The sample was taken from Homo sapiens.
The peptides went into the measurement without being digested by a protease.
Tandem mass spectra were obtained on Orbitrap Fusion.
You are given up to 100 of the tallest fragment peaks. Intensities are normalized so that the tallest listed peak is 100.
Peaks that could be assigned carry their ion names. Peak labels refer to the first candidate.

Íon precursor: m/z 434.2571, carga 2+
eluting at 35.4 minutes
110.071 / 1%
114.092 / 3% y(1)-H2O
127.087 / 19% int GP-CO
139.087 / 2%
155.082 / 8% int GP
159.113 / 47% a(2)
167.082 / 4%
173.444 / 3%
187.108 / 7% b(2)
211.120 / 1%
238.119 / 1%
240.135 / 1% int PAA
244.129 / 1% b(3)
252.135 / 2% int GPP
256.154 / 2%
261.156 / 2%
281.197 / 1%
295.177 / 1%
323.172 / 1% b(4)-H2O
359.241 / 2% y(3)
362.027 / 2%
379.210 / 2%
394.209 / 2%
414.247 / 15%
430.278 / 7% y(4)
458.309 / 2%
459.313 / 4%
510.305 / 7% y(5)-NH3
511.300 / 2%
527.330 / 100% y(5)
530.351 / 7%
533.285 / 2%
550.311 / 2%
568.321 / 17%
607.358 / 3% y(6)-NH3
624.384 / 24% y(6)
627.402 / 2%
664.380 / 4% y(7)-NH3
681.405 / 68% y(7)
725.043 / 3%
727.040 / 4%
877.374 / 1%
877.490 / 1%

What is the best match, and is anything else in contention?
SVGPPAARL [confident, 99%]

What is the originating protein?
Zinc finger protein 8 (ZNF8, P17098), residues 13 to 21.

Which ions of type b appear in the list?
b2 and b3.

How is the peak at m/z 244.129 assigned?
Ion: b(3). m/z: 244.129. Corresponds to the first 3 residues (SVG), charge 1+.

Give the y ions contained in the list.
y3, y4, y5, y6 and y7.